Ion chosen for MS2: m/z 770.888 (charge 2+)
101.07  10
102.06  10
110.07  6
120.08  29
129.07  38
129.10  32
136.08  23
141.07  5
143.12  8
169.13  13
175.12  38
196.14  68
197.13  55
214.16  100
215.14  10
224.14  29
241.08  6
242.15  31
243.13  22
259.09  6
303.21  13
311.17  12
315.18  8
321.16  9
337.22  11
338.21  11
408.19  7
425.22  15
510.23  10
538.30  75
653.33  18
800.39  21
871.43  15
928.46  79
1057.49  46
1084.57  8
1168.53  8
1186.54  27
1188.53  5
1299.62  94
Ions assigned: 175.12 [y1 +R], 425.22 [y3 +SY], 538.30 [y4 +I], 653.33 [y5 +D], 800.39 [y6 +F], 871.43 [y7 +A], 928.46 [y8 +G], 1057.49 [y9 +E], 1186.54 [y10 +E], 1299.62 [y11 +L], 242.15 [b2 +QI], 321.16 [y2-NH3], 408.19 [y3-NH3], 1168.53 [y10-H2O], 224.14 [b2-H2O], 337.22 [b3-H2O], 338.21 [b3-NH3], 101.07 [a1], 214.16 [a2], 129.07 [int. GA], 215.14 [int. LE-CO], 241.08 [int. EE-H2O], 243.13 [int. LE], 259.09 [int. EE], 102.06 [imm(E)], 120.08 [imm(F)], 136.08 [imm(Y)]
Proposed peptides:
#1 QILEEGAFDISYR: near certain
PTMs: none; Monoisotopic mass: 1539.7569 Da; Cleavages seen: 10 of 12; From protein: Ig-like domain-containing protein (TPHV1_120073, A0A0B7GQT3); Location: 82-94; Cleavage: one end was not made by the enzyme; Residues whose order the peaks leave open: Q1-I2, S11-Y12

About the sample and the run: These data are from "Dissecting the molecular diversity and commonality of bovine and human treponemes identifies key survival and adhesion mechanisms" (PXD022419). Experimental condition: material: cell pellet. Enzyme: trypsin. For these measurements the instrument was Q Exactive.